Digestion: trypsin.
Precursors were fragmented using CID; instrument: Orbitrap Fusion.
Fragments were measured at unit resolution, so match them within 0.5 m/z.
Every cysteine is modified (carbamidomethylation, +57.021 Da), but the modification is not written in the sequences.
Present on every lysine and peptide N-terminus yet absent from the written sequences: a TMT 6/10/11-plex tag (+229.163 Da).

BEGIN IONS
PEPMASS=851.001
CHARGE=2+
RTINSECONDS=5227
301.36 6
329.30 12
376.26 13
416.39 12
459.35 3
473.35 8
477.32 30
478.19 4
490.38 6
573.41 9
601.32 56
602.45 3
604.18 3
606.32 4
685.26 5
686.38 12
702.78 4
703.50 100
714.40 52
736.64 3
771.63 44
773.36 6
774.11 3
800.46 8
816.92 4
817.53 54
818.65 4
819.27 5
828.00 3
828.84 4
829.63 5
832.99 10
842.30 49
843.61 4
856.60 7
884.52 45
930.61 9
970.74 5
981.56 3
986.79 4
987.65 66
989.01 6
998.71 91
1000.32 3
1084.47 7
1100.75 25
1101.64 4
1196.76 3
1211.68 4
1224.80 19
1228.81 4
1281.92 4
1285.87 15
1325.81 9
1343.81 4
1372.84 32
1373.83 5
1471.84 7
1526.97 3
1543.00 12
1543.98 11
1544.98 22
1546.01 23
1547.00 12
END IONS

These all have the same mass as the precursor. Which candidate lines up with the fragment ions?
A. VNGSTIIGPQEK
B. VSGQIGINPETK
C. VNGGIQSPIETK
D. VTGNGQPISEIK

B.

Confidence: 99%
Annotated peaks: y1 at 376.26 | y2 at 477.32 | y4 at 703.50 | y5 at 817.53 | y6 at 930.61 | y7 at 987.65 | y8 at 1100.75 | y9 at 1228.81 | y10 at 1285.87 | y11 at 1372.84 | b1 at 329.30 | b2 at 416.39 | b3 at 473.35 | b4 at 601.32 | b5 at 714.40 | b6 at 771.63 | b7 at 884.52 | b8 at 998.71 | b10 at 1224.80 | b11 at 1325.81 | y2-H2O at 459.35 | y5-NH3 at 800.46 | y9-NH3 at 1211.68 | b8-NH3 at 981.56 | a1 at 301.36 | a4 at 573.41 | a7 at 856.60 | a10 at 1196.76 | y4-NH3 or a5 at 686.38 | precursor-H2O^2+ at 842.30 | y2 isotope at 478.19 | b4 isotope at 602.45 | y5 isotope at 818.65 | y8 isotope at 1101.64 | y11 isotope at 1373.83